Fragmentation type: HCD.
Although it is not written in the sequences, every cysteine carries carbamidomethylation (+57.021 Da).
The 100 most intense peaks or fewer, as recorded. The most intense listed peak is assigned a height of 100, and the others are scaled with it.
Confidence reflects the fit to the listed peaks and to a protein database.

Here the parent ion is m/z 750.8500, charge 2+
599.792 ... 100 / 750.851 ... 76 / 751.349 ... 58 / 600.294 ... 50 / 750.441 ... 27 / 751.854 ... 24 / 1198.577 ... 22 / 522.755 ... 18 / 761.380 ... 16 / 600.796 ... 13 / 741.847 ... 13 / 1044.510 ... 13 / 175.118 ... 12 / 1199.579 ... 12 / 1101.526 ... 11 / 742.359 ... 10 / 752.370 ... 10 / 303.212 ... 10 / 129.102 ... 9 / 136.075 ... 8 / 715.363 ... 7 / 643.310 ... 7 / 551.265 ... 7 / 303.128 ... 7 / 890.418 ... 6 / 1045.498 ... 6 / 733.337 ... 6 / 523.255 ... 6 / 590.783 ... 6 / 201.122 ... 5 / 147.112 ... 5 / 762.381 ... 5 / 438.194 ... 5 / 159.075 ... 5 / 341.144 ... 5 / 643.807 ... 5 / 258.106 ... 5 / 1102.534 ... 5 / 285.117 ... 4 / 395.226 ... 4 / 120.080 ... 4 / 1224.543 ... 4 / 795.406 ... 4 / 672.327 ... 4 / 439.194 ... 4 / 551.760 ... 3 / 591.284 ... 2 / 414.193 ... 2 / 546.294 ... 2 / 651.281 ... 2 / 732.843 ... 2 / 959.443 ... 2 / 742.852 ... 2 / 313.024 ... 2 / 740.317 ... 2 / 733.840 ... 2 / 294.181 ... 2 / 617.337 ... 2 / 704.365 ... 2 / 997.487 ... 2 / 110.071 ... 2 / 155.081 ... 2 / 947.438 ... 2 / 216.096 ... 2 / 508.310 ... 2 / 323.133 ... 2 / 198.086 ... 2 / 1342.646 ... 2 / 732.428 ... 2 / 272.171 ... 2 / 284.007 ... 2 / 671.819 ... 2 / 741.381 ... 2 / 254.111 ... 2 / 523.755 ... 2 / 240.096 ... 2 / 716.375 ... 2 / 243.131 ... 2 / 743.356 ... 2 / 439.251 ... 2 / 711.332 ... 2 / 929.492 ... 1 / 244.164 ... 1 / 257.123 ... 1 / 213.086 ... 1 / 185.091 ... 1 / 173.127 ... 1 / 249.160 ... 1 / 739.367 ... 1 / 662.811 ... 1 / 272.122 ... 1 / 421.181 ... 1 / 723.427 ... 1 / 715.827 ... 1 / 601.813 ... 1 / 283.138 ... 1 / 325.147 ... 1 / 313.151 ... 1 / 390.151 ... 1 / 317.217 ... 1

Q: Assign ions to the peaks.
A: 155.081 is int PG, 159.075 is b2, 175.118 is y1, 185.091 is int SP, 198.086 is b3-H2O, 216.096 is b3, 285.117 is b4-H2O, 303.128 is b4, 303.212 is y2, 341.144 is int GPGE, 438.194 is int PGPGE, 522.755 is y11²⁺, 523.255 is y11²⁺+i, 523.755 is y11²⁺+2i, 546.294 is y5, 551.265 is y12²⁺, 590.783 is y13-H2O²⁺, 591.284 is y13-H2O²⁺+i, 599.792 is y13²⁺, 600.294 is y13²⁺+i, 600.796 is y13²⁺+2i, 617.337 is y6, 643.310 is y14²⁺, 643.807 is y14²⁺+i, 662.811 is y15-H2O²⁺, 671.819 is y15²⁺, 704.365 is y7, 740.317 is b9, 741.847 is precursor-H2O²⁺, 750.851 is precursor²⁺, 751.349 is precursor²⁺+i, 751.854 is precursor²⁺+2i, 761.380 is y8, 762.381 is y8+i, 890.418 is y9, 947.438 is y10, 1044.510 is y11, 1101.526 is y12, 1102.534 is y12+i, 1198.577 is y13, 1199.579 is y13+i, 1342.646 is y15

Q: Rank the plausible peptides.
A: ASGSPGPGEGSAGGEKR
Certainty: very high, 99%
Alternatives: none found